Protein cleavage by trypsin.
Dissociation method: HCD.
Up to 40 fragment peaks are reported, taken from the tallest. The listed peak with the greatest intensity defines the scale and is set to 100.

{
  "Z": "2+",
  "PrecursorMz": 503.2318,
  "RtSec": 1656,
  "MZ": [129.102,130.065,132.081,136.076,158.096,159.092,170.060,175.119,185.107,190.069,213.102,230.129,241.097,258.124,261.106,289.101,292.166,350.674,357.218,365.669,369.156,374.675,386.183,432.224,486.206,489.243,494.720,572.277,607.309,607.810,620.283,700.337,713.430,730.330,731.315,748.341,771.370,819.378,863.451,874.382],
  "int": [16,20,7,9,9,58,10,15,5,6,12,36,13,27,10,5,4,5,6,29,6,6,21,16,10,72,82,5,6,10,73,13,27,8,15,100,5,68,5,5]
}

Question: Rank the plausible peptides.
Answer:
- WAQMGGAER (0.99)

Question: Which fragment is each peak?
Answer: y7 748.34; parent-NH3 2+ 494.72; y6 620.28; y5 489.24; y8 819.38; immonium W 159.09; a2 230.13; y7-H2O 2+ 365.67; b2 258.12; b3 386.18; y4 432.22; y7-NH3 731.32; y1 175.12; y7-H2O 730.33; y7 2+ 374.68; b3-NH3 369.16

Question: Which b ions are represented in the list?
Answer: b2 and b3.

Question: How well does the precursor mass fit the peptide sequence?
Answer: Expected m/z 503.2322; deviation -0.7 ppm.